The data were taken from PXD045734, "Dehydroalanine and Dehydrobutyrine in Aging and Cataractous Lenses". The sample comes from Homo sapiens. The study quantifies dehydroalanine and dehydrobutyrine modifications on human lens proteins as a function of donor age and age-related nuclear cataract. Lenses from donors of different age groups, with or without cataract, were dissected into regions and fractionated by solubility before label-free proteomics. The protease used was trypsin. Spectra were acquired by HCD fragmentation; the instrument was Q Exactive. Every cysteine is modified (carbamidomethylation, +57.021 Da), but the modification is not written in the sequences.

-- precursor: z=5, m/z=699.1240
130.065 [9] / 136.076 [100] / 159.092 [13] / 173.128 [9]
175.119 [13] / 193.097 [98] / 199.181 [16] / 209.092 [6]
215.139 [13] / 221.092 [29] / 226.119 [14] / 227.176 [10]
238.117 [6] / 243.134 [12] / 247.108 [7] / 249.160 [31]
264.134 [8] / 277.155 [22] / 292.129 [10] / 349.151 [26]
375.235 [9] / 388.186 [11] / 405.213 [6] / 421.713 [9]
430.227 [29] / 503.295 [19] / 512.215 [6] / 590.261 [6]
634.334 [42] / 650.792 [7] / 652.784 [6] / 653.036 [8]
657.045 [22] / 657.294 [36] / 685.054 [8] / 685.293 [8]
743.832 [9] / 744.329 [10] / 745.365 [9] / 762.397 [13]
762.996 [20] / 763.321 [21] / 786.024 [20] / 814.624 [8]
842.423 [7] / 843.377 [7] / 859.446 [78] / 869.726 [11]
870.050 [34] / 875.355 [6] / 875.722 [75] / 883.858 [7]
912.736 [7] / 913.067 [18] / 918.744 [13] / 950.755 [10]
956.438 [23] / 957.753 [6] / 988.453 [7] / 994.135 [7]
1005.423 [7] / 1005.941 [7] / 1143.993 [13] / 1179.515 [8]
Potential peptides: unassigned